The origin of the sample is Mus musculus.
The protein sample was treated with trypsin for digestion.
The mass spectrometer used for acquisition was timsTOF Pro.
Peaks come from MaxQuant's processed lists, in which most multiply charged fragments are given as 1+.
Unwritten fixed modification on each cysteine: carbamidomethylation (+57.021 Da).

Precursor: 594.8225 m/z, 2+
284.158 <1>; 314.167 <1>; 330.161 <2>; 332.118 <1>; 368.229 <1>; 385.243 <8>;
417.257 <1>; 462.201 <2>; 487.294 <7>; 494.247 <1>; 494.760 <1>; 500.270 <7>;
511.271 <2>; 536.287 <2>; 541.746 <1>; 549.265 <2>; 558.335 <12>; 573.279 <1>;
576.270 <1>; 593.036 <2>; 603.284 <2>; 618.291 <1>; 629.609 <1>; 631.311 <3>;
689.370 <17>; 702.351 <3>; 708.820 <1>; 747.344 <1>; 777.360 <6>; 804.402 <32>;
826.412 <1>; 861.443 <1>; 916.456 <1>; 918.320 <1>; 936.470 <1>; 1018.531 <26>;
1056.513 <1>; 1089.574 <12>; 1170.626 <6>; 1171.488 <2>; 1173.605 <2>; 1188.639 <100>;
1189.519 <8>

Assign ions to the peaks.
487.294 is y5, 558.335 is y6, 689.370 is y7, 804.402 is y8, 1018.531 is y9, 1089.574 is y10, 385.243 is b3, 500.270 is b4, 631.311 is b5, 702.351 is b6, 536.287 is y10-H2O++, 826.412 is b8-H2O, 1188.639 is precursor

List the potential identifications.
VAK(+86.04)DMAAAAVR
Certainty: good, 90%

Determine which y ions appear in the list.
y5, y6, y7, y8, y9 and y10.

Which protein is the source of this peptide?
RNA 3'-terminal phosphate cyclase (RtcA, Q9D7H3), residues 206 to 216.

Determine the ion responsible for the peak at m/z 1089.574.
The peak at m/z 1089.574 is the ion y10, which here means the last 10 residues (AKDMAAAAVR), charge 1+.